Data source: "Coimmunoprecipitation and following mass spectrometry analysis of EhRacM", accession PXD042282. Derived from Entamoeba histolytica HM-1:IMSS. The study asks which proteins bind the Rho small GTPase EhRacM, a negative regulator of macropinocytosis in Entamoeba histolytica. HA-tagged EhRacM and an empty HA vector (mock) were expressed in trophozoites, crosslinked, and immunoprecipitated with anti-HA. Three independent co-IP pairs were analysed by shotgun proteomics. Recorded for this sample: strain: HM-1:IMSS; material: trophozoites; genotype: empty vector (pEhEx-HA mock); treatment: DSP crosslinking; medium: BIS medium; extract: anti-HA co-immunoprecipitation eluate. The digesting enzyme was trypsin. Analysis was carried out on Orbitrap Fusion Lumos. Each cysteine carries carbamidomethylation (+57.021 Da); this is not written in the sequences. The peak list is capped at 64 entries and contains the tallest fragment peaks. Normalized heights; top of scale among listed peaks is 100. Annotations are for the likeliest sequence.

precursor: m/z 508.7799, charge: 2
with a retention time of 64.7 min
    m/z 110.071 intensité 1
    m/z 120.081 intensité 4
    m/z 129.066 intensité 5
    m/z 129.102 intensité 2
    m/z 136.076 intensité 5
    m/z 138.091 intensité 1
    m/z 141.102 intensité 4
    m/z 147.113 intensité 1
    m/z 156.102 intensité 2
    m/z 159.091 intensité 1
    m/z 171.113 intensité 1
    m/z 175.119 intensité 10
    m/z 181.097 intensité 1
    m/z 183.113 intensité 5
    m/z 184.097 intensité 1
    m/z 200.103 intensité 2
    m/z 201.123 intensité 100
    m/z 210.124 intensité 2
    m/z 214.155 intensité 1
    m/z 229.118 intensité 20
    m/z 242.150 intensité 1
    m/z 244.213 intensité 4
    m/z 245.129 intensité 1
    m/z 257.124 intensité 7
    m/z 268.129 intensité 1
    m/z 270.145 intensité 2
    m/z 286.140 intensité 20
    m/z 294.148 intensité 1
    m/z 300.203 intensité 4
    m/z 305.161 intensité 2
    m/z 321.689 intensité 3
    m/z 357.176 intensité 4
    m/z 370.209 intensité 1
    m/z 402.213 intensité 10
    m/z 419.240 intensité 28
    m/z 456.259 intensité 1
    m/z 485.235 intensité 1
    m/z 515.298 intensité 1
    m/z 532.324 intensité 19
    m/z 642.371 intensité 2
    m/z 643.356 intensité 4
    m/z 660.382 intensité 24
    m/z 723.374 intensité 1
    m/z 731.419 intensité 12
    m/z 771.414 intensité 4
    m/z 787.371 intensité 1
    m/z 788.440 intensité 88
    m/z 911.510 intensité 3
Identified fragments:
ion	m/z
imm. F	120.081
internal-GA	129.066
internal-LG	171.113
y1	175.119
internal-AQ	200.103
a2	201.123
internal-QL-CO	214.155
b2	229.118
internal-QL	242.150
internal-PF	245.129
internal-GAQ	257.124
b3-H2O	268.129
b3	286.140
y2-NH3	305.161
b4	357.176
internal-LGAQ	370.209
y3-NH3	402.213
y3	419.240
b5	485.235
y4-NH3	515.298
y4	532.324
y5-NH3	643.356
y5	660.382
y6	731.419
y7-NH3	771.414
y7	788.440
Peptide: DLGAQLPFR (prob. 99%)
Bond coverage: 6 of 8
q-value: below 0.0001
Species: Entamoeba histolytica
Observed mass: 1015.545 Da